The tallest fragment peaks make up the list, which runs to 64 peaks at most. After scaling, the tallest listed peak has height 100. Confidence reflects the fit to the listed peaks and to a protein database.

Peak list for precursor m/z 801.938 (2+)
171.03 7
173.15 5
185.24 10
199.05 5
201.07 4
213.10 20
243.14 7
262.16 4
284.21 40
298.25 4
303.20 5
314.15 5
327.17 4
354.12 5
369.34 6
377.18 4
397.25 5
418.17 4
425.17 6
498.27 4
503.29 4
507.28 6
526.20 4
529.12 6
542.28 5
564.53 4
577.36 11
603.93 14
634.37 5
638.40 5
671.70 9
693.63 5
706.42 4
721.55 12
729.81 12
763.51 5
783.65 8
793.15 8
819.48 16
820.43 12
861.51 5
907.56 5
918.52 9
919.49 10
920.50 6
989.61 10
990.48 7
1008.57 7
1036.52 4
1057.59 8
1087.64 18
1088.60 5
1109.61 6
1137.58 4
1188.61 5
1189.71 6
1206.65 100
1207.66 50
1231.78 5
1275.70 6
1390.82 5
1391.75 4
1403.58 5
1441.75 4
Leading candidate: LVAIPTTSGTASEVTR
Probability correct: 99%
Molecular formula: C68H119N19O25
Intensity explained: 54%
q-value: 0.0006
Neutral mass: 1601.861 Da
Explained peaks: a2 (185.24), b2 (213.10), b3 (284.21), a4 (369.34), b4 (397.25), b6-18 (577.36), y12^2 (603.93), y7 (763.51), b8 (783.65), parent-18^2 (793.15), y8 (820.43), y9 (907.56), y10 (1008.57), y11 (1109.61), y12-18 (1188.61), y12-17 (1189.71), y12 (1206.65), y12 13C (1207.66), y14 (1390.82), y14 13C (1391.75)

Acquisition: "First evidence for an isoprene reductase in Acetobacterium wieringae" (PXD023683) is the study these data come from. Recorded for this sample: organism: enrichment culture (Acetobacterium wieringae and Comamonas sp.); material: cells; medium: H2/bicarbonate minimal medium; treatment: no isoprene; time: 10 days. The enzyme used for digestion was trypsin. Instrument: Orbitrap Fusion Lumos (fragmentation by HCD). Low-resolution MS/MS; allow 0.5 m/z on fragment masses.